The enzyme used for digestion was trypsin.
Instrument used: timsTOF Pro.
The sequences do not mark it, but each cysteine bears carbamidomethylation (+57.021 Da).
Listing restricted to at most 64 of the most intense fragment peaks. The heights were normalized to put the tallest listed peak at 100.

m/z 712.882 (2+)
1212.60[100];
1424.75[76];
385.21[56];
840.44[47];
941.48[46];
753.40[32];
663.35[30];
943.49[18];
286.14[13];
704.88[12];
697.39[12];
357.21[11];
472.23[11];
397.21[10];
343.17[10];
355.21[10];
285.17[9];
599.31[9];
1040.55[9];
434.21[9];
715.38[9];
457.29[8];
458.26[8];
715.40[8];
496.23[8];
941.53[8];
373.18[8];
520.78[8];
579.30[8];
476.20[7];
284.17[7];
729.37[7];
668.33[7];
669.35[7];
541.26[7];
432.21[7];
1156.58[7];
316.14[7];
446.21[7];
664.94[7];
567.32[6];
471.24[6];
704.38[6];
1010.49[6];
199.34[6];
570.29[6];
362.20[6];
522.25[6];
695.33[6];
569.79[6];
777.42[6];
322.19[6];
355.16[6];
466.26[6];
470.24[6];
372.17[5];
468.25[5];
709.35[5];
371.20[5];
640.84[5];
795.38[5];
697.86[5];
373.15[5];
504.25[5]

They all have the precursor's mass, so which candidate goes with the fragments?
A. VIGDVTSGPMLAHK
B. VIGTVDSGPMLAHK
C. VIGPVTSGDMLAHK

A, sequence VIGDVTSGPMLAHK.

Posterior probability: 0.99
Interpreted peaks:
284.17 y2
286.14 int. IGD
322.19 int. LAH
355.21 y3
357.21 a4
373.15 int. SGPM
385.21 b4
466.26 b5-H2O
471.24 y9 2+
520.78 y10 2+
567.32 b6-H2O
663.35 y13 2+
704.38 p-NH3 2+
729.37 b8
753.40 y7
840.44 y8
941.48 y9
1040.55 y10
1212.60 y12
1424.75 p